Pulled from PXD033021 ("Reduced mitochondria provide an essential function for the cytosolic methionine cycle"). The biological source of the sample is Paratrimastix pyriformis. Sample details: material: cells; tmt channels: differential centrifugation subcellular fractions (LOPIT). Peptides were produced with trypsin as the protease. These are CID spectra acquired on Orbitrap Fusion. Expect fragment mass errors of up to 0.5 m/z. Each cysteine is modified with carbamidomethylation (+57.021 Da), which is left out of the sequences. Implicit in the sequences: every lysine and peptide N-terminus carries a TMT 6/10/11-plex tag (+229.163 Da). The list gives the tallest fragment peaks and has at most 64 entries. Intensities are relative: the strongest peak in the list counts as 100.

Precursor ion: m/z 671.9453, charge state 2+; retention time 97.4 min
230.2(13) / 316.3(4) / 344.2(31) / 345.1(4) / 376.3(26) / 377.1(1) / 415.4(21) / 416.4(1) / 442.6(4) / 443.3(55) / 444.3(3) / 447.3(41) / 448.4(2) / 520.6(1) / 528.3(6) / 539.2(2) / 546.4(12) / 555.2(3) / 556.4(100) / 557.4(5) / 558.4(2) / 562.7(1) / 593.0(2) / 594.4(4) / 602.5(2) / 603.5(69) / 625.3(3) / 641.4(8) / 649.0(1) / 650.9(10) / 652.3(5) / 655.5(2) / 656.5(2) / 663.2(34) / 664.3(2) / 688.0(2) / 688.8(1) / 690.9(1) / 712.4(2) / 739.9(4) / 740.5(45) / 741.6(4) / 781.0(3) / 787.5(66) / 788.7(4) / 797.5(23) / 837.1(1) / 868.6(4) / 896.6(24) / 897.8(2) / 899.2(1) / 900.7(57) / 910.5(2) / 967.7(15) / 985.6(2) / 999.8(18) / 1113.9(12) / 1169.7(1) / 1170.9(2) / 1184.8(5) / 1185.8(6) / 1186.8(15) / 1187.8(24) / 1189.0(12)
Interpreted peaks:
* 376.3 = y1
* 447.3 = y2
* 546.4 = y3
* 603.5 = y4
* 787.5 = y6
* 900.7 = y7
* 999.8 = y8
* 344.2 = b1
* 443.3 = b2
* 556.4 = b3
* 740.5 = b5
* 797.5 = b6
* 896.6 = b7
* 967.7 = b8
* 539.2 = b3-NH3
* 316.3 = a1
* 415.4 = a2
* 641.4 = a4
* 868.6 = a7
* 663.2 = prec-H2O 2+
* 444.3 = b2 M+1
* 448.4 = y2 M+1
* 557.4 = b3 M+1
* 741.6 = b5 M+1
Top hit: NVILAGVAK
Certainty: very strong
Modified residues: only the fixed ones
Chemical formula: C56[13C]8H113N13[15N]2O15
Monoisotopic mass: 1341.8750 Da
Precursor error: +0.8 ppm
Share of listed intensity explained: 80%
Backbone bonds with an ion: 7 of 8
Protein match: Ubiquitin-activating enzyme E1 1 (PAPYR_214, A0ABQ8UWM5)
Protein's organism: Paratrimastix pyriformis
Measured neutral mass: 1341.876 Da
Residues whose order the peaks leave open: L4-A5